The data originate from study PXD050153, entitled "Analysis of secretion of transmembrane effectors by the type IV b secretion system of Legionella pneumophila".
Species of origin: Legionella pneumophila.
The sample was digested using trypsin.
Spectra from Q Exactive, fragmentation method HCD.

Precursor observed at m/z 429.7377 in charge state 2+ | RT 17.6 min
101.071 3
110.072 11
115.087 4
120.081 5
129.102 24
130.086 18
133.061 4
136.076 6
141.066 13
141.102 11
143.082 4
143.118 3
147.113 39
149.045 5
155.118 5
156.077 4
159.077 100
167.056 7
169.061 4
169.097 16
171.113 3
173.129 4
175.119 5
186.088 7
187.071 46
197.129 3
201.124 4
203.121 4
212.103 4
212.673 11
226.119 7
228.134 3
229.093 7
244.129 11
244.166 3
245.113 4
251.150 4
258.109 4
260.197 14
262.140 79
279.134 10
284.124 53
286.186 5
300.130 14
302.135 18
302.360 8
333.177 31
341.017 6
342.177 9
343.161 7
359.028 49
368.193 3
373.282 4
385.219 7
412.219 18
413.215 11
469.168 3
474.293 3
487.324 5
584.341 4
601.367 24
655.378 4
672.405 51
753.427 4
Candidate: DAANNILK, firm, 99%
Chemical formula: C36H63N11O13
Share of listed intensity explained: 44%
Organism: Legionella pneumophila
Precursor neutral mass: 857.461 Da
Peak annotations: 147.11 y1, 260.20 y2, 373.28 y3, 487.32 y4, 244.17 y4²⁺, 601.37 y5, 672.41 y6, 187.07 b2, 258.11 b3, 129.10 y1-H2O, 130.09 y1-NH3, 584.34 y5-NH3, 655.38 y6-NH3, 169.06 b2-H2O, 469.17 b5-NH3, 159.08 a2, 300.13 int ANN, 342.18 int NNI, 413.22 int ANNI